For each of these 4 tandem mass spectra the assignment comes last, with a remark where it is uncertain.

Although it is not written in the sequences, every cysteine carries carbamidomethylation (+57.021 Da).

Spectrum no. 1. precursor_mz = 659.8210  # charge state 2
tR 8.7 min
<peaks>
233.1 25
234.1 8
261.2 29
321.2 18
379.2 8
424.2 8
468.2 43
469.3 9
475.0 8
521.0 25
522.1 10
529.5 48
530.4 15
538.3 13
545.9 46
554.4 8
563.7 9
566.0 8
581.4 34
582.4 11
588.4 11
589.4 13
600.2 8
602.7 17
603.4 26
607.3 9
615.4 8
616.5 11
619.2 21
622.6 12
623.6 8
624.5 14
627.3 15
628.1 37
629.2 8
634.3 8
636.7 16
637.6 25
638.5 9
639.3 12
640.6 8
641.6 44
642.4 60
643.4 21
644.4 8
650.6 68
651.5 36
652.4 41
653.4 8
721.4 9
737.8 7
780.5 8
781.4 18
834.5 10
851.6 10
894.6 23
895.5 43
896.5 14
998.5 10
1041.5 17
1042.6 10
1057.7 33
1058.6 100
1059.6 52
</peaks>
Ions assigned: 321.2 is y3 +SSK | 468.2 is y4 +M[Oxidation] | 581.4 is y5 +I | 652.4 is y6 +A | 781.4 is y7 +Q[Deamidated] | 895.5 is y8 +N | 1058.6 is y9 +Y | 603.4 is y10^2+ +F | 261.2 is b2 +IF | 424.2 is b3 +Y | 538.3 is b4 +N | 851.6 is b7 +Q[Deamidated]AI | 998.5 is b8 +M[Oxidation] | 1041.5 is y9-NH3 | 721.4 is b6-NH3 | 834.5 is b7-NH3 | 233.1 is a2 | 650.6 is p-H2O^2+ | 469.3 is y4 13C | 582.4 is y5 13C | 653.4 is y6 13C | 896.5 is y8 13C | 1042.6 is y9-NH3 13C | 1059.6 is y9 13C
Likeliest peptide: IFYNQ[Deamidated]AIM[Oxidation]SSK [probable, 95%]

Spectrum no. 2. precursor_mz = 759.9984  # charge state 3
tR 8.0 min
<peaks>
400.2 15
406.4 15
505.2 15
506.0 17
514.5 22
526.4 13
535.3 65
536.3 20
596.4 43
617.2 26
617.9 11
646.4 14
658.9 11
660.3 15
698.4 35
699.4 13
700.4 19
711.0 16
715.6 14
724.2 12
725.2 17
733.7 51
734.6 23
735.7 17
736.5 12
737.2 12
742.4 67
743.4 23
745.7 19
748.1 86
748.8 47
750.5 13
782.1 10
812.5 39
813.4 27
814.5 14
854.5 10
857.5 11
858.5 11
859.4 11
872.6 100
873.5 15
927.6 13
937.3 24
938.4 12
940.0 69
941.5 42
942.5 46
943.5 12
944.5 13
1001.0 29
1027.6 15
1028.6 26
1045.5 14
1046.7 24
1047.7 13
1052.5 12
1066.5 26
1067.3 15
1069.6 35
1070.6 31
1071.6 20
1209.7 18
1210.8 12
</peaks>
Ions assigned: 406.4 is y3 +QMK | 535.3 is y4 +E | 698.4 is y5 +Y | 812.5 is y6 +N | 941.5 is y7 +E | 1070.6 is y8 +Q[Deamidated] | 940.0 is y16^2+ | 400.2 is b4 | 857.5 is b9 | 944.5 is b10 +S | 733.7 is b14^2+ | 872.6 is b16^2+ +NY | 1001.0 is b18^2+ +EQ | 1066.5 is b19^2+ +M | 1052.5 is y8-H2O | 1027.6 is b11-H2O | 1045.5 is b11 or y18-H2O^2+ | 536.3 is y4 13C | 813.4 is y6 13C | 1071.6 is y8 13C
Likeliest peptide: LGTQPDSASSTYQ[Deamidated]ENYEQMK [likely, 75%]; else LGTQPDSASSTYQEN[Deamidated]YEQMK [unlikely, 10%]; else something unlisted [unlikely, 15%]

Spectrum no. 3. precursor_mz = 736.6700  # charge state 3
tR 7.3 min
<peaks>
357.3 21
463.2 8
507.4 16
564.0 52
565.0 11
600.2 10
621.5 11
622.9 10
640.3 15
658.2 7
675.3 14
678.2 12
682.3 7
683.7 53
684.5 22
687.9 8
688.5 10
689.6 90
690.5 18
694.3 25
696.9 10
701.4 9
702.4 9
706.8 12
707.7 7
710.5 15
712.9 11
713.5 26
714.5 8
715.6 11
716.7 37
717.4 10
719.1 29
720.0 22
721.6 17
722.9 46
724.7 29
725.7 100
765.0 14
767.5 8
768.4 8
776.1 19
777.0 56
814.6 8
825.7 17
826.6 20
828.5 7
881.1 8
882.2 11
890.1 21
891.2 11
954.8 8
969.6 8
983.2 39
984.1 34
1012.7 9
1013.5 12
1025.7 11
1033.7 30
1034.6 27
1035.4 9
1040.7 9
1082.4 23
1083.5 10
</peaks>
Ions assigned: 463.2 is y3 +CRK | 600.2 is y4 +H | 713.5 is y5 +L | 357.3 is y5^2+ | 828.5 is y6 +D | 1013.5 is y9 +GGA | 507.4 is y9^2+ | 564.0 is y10^2+ +L | 621.5 is y11^2+ +D | 696.9 is y12^2+ +E[Cation:Na] | 776.1 is y14^2+ +SA | 825.7 is y15^2+ +V | 890.1 is y16^2+ +E | 954.8 is y17^2+ +E | 983.2 is y18^2+ +G | 1033.7 is y19^2+ +T | 689.6 is y19^3+ | 658.2 is b7 | 1082.4 is b11 | 881.1 is y16-H2O^2+ | 640.3 is b7-H2O | 714.5 is y5 13C | 1083.5 is b11 13C
Likeliest peptide: AATGEEVSAEDLGGADLHCRK + a sodium ion in place of a proton (+21.982 Da) (site open) [probable, 90%]

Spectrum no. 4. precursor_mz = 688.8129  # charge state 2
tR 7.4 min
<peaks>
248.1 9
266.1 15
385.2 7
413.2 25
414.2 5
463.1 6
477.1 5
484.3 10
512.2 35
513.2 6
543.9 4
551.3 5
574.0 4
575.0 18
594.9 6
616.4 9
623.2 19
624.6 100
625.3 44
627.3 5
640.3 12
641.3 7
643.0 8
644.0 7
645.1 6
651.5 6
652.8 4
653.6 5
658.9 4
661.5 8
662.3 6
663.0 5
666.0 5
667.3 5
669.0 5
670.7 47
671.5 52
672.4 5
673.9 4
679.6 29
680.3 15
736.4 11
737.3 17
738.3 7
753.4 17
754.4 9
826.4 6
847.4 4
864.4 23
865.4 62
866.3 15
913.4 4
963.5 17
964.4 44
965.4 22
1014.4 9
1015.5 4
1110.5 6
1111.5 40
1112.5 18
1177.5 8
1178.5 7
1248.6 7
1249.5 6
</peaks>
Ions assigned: 463.1 is y3 +CQR | 623.2 is y4 +C | 865.4 is y6 +Q[Deamidated]L | 964.4 is y7 +V | 1111.5 is y8 +F | 1248.6 is y9 +H | 624.6 is y9^2+ | 266.1 is b3 +GAH | 413.2 is b4 +F | 512.2 is b5 +V | 641.3 is b6 +Q[Deamidated] | 754.4 is b7 +L | 847.4 is y6-H2O | 248.1 is b3-H2O | 737.3 is b7-NH3 | 385.2 is a4 | 484.3 is a5 | 736.4 is y5 or b7-H2O | 414.2 is b4 13C | 513.2 is b5 13C | 738.3 is b7-NH3 13C | 866.3 is y6 13C | 965.4 is y7 13C | 1112.5 is y8 13C | 1249.5 is y9 13C
Likeliest peptide: GAHFVQ[Deamidated]LCCQR [possible, 50%]; else GAHFVQLCCQ[Deamidated]R [possible, 40%]

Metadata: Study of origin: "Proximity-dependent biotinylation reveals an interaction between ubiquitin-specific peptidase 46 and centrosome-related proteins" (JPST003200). The origin of the sample is Mus musculus. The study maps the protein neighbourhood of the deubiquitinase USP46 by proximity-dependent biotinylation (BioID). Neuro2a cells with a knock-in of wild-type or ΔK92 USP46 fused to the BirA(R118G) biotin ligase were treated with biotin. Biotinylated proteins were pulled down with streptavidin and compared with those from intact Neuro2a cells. Streptavidin pull-down of biotinylated proteins, SDS-PAGE cut into 15 slices per lane, in-gel trypsin digestion; nanoLC C18 with LTQ-Orbitrap Velos Pro, top-12 data-dependent ion-trap CID, Mascot search. Conditions of this sample: strain: Neuro2a; material: cells; treatment: biotin; extract: streptavidin pull-down, SDS-PAGE gel slice, in-gel trypsin digest; method: nanoLC C18, LTQ-Orbitrap Velos Pro, data-dependent CID. Enzymatic digestion was performed using trypsin. Expect fragment mass errors of up to 0.5 m/z.